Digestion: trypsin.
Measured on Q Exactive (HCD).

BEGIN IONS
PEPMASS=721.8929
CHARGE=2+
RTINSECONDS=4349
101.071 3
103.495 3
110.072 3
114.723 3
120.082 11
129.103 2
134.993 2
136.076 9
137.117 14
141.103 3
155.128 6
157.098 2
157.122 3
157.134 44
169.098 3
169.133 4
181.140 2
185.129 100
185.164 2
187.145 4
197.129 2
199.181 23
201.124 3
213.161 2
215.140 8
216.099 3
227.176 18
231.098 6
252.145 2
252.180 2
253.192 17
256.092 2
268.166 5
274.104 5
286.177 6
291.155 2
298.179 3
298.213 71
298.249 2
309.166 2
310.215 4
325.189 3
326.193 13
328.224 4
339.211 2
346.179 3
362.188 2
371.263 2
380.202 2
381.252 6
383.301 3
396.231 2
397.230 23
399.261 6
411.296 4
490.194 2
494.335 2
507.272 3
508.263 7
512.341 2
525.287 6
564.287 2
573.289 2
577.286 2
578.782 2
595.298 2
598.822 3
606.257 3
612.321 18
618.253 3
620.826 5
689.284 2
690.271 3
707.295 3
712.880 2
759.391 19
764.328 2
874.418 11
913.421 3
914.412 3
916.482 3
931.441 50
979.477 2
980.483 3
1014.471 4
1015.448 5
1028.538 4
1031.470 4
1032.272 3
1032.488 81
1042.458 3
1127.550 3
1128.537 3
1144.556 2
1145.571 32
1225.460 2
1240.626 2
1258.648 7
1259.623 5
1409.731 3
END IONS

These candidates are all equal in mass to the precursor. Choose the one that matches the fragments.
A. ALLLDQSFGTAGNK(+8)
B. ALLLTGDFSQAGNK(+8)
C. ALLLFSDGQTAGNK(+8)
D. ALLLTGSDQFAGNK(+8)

B

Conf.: high
Ion assignments: 155.128 (y1), 326.193 (y3), 397.230 (y4), 525.287 (y5), 612.321 (y6), 759.391 (y7), 380.202 (y7++), 874.418 (y8), 931.441 (y9), 1032.488 (y10), 1145.571 (y11), 573.289 (y11++), 1258.648 (y12), 185.129 (b2), 298.213 (b3), 411.296 (b4), 512.341 (b5), 137.117 (y1-H2O), 252.145 (y2-NH3), 309.166 (y3-NH3), 508.263 (y5-NH3), 595.298 (y6-NH3), 913.421 (y9-H2O), 914.412 (y9-NH3), 1014.471 (y10-H2O), 1127.550 (y11-H2O), 1128.537 (y11-NH3), 564.287 (y11-H2O++), 620.826 (y12-H2O++), 494.335 (b5-H2O), 1028.538 (b10-H2O), 157.134 (a2), 383.301 (a4), 712.880 (precursor-H2O++), 187.145 (internal-LT-CO), 197.129 (internal-LT-H2O), 199.181 (internal-LL-CO), 215.140 (internal-LT), 216.099 (internal-SQ), 227.176 (internal-LL), 256.092 (internal-TGD-H2O), 274.104 (internal-TGD), 310.215 (internal-LLT-H2O), 328.224 (internal-LLT), 101.071 (immonium Q), 120.082 (immonium F)